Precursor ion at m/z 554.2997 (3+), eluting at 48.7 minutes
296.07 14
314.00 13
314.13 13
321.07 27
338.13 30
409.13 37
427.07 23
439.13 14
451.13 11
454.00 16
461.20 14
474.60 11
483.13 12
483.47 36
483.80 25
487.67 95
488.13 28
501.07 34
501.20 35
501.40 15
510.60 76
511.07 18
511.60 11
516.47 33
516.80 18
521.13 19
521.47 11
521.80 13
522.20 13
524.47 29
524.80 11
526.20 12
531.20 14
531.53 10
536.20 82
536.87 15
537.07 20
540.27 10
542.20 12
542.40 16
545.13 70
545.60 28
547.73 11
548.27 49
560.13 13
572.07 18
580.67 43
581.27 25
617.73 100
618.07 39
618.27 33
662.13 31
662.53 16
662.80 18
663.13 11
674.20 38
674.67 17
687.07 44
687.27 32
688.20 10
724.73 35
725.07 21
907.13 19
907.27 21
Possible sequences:
  [+42.0106]-AVTLDK[+304.2071]DAYYR (prob. 0.99)
Formula: C69[13C]7H118N16[15N]2O23
Monoisotopic mass: 1659.8793 Da
Error: -1.2 ppm
Explained intensity: 37%
Bond coverage: 8 of 10
Precursor neutral mass: 1659.877 Da
Residues whose order the peaks leave open: A1-V2, Y10-R11
Fragment matches: 314.13: b3, 321.07: y2-NH3, 338.13: y2, 487.67: b6 2+, 501.20: y3, 542.20: b5, 545.13: b7 2+, 548.27: precursor-H2O 3+, 580.67: b8 2+, 617.73: y7 2+, 662.13: b9 2+, 674.20: y8 2+, 687.27: y5, 688.20: y5 isotope, 724.73: y9 2+

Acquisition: Taxonomy: Homo sapiens. Experimental condition: material: pluripotent stem cell chromatin; extract: anti-PCGF3+5 chromatin immunoprecipitation (RIME). Proteins were proteolysed with trypsin. The fragmentation method was CID, and the measurements were made on Orbitrap Fusion Lumos. Low-resolution MS/MS; allow 0.5 m/z on fragment masses.